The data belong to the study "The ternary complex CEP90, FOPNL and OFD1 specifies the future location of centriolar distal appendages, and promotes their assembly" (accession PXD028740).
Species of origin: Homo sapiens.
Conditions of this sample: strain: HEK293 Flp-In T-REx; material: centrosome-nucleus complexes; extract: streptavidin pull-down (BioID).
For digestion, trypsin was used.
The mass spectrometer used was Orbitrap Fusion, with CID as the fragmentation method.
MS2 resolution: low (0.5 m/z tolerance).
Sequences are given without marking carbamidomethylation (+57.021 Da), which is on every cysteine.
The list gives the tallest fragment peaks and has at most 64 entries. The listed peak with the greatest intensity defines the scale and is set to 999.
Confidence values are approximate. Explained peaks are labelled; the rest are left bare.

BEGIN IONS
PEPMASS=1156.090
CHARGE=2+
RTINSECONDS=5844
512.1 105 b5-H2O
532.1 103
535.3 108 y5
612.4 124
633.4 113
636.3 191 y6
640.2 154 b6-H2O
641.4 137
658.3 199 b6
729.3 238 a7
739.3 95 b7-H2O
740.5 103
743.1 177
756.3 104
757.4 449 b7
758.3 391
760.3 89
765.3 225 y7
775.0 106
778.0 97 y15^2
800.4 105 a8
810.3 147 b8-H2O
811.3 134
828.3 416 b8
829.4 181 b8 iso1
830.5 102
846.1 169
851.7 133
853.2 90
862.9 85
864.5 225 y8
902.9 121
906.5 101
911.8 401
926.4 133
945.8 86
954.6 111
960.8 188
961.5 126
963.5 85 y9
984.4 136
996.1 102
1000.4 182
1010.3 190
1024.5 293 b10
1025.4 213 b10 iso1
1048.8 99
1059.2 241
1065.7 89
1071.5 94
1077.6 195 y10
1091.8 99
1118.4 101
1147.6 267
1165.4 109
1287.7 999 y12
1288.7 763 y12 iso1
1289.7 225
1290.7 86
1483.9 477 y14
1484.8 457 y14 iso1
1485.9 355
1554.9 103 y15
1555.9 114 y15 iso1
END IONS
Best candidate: AVEDDQVAPVPLNVVETSSSVR
Certainty: 0.90
Other possibilities: none close
Modified residues: none; Molecular formula: C98H163N27O37; Theoretical neutral mass: 2310.1703 Da; Organism: Homo sapiens; Residues whose order the peaks leave open: A1-Q6, P9-V10, P11-L12, S18-R22